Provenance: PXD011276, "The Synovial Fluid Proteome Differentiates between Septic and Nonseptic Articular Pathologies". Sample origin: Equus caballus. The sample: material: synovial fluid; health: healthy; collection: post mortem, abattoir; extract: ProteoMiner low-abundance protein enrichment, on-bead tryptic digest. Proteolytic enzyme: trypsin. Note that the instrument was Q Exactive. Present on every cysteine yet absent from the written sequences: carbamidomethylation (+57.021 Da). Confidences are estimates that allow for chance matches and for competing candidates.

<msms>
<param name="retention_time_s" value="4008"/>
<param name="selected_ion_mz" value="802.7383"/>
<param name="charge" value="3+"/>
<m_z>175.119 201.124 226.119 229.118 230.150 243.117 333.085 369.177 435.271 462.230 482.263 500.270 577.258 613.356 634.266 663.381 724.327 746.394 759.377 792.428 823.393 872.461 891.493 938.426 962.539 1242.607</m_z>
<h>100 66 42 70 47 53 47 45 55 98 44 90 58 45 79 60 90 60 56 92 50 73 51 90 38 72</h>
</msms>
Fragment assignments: {"y1+": 175.119, "int LD-CO": 201.124, "int PQ": 226.119, "int LD": 229.118, "y4+": 462.230, "y5+": 577.258, "y6+": 724.327, "b7+": 759.377, "y7+": 823.393, "b8+": 872.461, "y8+": 938.426, "b12+": 1242.607}
Sequence: (pyro)-QAPQTIHLPSGEILDVFDASER
Certainty: probable, 90%
Calculated monoisotopic mass: 2405.1863 Da
Precursor mass error: +2.8 ppm
Bond coverage: 9 of 21
Observed mass: 2405.193 Da